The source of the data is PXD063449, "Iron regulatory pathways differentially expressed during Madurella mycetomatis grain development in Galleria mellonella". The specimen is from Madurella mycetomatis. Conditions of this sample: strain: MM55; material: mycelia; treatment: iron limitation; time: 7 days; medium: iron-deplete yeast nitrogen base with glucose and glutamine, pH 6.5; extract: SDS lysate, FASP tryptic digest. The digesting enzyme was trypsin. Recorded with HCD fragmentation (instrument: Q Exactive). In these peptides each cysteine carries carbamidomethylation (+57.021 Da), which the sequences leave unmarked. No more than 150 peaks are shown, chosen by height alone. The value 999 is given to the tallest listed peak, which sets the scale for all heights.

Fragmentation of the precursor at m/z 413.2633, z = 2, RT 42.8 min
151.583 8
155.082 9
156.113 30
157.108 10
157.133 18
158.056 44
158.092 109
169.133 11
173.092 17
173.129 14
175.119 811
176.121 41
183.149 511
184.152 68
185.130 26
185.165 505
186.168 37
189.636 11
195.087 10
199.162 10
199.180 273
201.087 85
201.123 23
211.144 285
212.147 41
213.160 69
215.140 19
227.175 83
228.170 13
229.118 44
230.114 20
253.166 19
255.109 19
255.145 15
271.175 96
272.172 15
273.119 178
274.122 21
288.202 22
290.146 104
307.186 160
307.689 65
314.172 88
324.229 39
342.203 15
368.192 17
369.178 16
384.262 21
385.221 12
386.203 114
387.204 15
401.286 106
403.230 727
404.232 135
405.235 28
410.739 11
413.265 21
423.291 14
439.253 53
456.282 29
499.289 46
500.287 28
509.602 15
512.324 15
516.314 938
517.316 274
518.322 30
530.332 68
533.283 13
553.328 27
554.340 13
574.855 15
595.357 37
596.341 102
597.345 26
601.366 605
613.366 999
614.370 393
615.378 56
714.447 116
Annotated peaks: y1 +R at 175.119, y2 +D at 290.146, y3 +L at 403.230, y4 +L at 516.314, y5 +P at 613.366, y5^2 at 307.186, b2 +LV at 213.160, y1-H2O at 157.108, y1-NH3 at 158.092, y2-NH3 at 273.119, y3-H2O at 385.221, y3-NH3 at 386.203, y4-NH3 at 499.289, y5-H2O at 595.357, y5-NH3 at 596.341, a2 at 185.165, p^2 at 413.265, int(PL-CO) at 183.149, int(LL-CO) at 199.180, int(LD-CO) at 201.123, int(PL) at 211.144, int(LL) at 227.175, int(LD) at 229.118, int(PLL) at 324.229, int(LLD) at 342.203, int(PLLD) at 439.253, y1 13C at 176.121, int(PL-CO) 13C at 184.152, a2 13C at 186.168, int(PL) 13C at 212.147, y2-NH3 13C at 274.122, y5^2 13C at 307.689, y3-NH3 13C at 387.204, y3 13C at 404.232, y3 13C2 at 405.235, y4-NH3 13C at 500.287, y4 13C at 517.316, y4 13C2 at 518.322, y5-NH3 13C at 597.345, y5 13C at 614.370, y5 13C2 at 615.378
Rank 1: LVPLLDR [0.99]
Elemental formula: C38H68N10O10
Monoisotopic mass: 824.5120 Da
Intensity explained: 81%
Cleavages seen: 5 of 6
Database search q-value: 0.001
Protein: 10 kDa heat shock protein, mitochondrial (MMYC01_200916, A0A175WF15)
Protein positions: 26-32
Specificity: one end was not made by the enzyme
Order not shown by the fragments: L1-V2